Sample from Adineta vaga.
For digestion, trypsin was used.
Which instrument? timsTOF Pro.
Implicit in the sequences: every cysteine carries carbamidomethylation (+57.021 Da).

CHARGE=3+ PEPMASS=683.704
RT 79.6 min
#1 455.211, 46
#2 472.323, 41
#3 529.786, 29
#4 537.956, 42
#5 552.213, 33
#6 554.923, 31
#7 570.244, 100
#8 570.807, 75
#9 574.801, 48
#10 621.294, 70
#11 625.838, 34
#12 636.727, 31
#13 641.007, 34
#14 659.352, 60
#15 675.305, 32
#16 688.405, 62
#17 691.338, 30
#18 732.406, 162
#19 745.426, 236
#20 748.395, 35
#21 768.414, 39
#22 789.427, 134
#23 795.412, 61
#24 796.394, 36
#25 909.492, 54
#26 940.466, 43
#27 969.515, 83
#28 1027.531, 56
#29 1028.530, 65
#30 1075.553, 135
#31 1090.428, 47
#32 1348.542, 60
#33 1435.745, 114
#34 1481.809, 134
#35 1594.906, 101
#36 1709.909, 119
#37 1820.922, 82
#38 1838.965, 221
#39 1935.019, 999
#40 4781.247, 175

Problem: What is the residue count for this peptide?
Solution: It has 18 residues.

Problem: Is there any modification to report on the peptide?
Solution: Nope.

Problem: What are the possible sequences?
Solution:
#1 IPEDIDLLLTHGPPYSIR (prob. 99%)

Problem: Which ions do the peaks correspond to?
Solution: 732.406 -> y6; 789.427 -> y7; 1027.531 -> y9; 570.807 -> y10(2+); 1481.809 -> y13; 1594.906 -> y14; 1709.909 -> y15; 1838.965 -> y16; 455.211 -> b4; 796.394 -> b7; 909.492 -> b8; 659.352 -> b12(2+); 1820.922 -> y16-18; 768.414 -> a7; 570.244 -> int(PEDID); 1028.530 -> y9 M+1

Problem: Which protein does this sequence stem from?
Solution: Calcineurin-like phosphoesterase domain-containing protein (EDS130_LOCUS19399, A0A814N7S6, Adineta ricciae), residues 232 to 249 (shared; other genes: 6).

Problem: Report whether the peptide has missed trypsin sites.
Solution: No, none.